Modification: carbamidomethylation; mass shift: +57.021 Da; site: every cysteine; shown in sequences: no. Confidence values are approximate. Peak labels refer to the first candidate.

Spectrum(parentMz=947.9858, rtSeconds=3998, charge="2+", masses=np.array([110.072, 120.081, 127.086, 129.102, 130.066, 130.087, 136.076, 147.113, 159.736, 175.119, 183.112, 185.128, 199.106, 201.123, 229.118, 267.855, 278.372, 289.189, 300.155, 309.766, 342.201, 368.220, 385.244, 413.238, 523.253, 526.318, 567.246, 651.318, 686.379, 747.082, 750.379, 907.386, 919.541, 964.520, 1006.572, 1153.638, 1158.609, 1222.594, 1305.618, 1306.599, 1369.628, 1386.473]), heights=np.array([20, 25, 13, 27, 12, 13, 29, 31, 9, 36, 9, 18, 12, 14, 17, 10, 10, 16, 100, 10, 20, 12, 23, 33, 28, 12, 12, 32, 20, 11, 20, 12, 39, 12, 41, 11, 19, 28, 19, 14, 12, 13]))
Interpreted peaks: 147.11 y_1 +K | 289.19 y_3 +AA | 523.25 y_5 +SM[Oxidation] | 651.32 y_6 +Q | 750.38 y_7 +V | 964.52 y_9 +TI | 1222.59 y_12 +GSN | 1369.63 y_13 +M[Oxidation] | 185.13 b_2 +AL | 300.16 b_3 +D | 413.24 b_4 +L | 526.32 b_5 +L | 129.10 y_1-H2O | 130.09 y_1-NH3 | 201.12 y_2-NH3 | 686.38 y_7-CH4SO | 1158.61 y_12-CH4SO | 385.24 a_4 | 229.12 int(LD) | 342.20 int(LDL)
Candidate: ALDLLM[Oxidation]GSNTIVQSM[Oxidation]AAK
Est. probability: 0.99
Mass error: +1.6 ppm; Matched intensity: 57%; Backbone bonds with an ion: 11 of 17; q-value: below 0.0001; Stretches of unproven order: A1-L2, G7-N9, T10-I11, S14-M15

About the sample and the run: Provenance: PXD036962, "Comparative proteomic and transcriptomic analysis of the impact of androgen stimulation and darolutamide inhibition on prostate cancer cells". Derived from Homo sapiens. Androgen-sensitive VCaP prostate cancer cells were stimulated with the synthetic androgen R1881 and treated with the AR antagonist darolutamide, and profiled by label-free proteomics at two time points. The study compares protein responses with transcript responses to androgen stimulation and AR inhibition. Conditions of this sample: strain: VCaP; material: prostate cancer cell line. For digestion, trypsin was used. Instrument: Q Exactive Plus (fragmentation by HCD).